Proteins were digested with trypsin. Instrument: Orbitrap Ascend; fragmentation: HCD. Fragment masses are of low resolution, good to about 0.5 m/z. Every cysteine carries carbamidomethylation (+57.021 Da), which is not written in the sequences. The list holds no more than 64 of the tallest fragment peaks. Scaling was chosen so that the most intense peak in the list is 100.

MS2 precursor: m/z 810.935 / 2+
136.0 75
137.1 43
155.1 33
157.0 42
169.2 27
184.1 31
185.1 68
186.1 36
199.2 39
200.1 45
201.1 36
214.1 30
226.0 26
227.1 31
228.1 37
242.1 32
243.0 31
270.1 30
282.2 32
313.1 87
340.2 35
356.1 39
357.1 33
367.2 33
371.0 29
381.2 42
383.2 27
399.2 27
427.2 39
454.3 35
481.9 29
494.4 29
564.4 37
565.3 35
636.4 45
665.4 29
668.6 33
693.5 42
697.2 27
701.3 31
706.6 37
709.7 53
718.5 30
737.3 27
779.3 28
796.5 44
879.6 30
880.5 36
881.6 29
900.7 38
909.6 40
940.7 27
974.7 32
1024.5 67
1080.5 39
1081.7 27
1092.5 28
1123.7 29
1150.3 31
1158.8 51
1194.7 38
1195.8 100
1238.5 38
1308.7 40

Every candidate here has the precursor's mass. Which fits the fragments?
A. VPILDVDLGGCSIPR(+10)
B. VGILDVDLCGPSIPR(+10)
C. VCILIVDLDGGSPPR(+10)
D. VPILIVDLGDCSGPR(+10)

The peptide is VGILDVDLCGPSIPR(+10) (B).

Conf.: high, 99%
Assignments: b2 at 157.0; y1 at 185.1; a3 at 242.1; b3 at 270.1; y2 at 282.2; b4 at 383.2; y7++ at 399.2; y6 at 636.4; y7-NH3 at 779.3; y7 at 796.5; y8 at 909.6; y9 at 1024.5; y10 at 1123.7; y11 at 1238.5